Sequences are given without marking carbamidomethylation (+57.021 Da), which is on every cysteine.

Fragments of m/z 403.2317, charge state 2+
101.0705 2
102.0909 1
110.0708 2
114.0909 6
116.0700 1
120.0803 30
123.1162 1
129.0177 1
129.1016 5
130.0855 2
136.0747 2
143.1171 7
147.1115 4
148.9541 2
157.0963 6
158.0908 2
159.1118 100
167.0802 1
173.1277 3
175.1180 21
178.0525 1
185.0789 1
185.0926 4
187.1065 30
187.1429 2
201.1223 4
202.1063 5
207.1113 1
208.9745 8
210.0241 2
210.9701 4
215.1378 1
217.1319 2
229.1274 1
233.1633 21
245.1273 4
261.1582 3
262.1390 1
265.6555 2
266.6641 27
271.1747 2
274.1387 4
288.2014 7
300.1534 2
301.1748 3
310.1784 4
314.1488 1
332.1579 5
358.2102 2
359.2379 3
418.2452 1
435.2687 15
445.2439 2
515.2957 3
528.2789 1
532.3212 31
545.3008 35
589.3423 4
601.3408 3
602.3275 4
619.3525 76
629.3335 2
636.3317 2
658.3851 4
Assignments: imm F (120.08), internal SP-CO (157.10), y1-NH3 (158.09), a2 (159.11), internal SP-H2O (167.08), y1 (175.12), internal SP (185.09), b2 (187.11), internal PF-CO (217.13), internal FI-CO (233.16), internal PF (245.13), internal FI (261.16), y4²⁺ (266.66), y2-NH3 (271.17), b3 (274.14), y2 (288.20), y5-H2O²⁺ (301.17), y5²⁺ (310.18), internal SPF-H2O (314.15), internal SPF (332.16), internal PFI (358.21), y3-NH3 (418.25), y3 (435.27), internal SPFI (445.24), y4-NH3 (515.30), y4 (532.32), y5-H2O (601.34), y5-NH3 (602.33), y5 (619.35)
Top hit: SVSPFIR
Confidence: almost certain, 99%
Chemical formula: C37H60N10O10 | Calculated monoisotopic mass: 804.4494 Da | Precursor mass error: -0.7 ppm | Matched intensity: 77% | Protein's organism: Dictyostelium discoideum | Observed mass: 804.449 Da | Residues whose order the peaks leave open: S1-V2

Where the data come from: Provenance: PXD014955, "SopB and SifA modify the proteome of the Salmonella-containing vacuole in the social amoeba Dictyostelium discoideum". Species in the dataset: Dictyostelium discoideum and Salmonella enterica subsp. enterica serovar Typhimurium str. 14028S. The sample: fraction: gel slice 4. Digestion enzyme: trypsin. Recorded with HCD fragmentation (instrument: Q Exactive).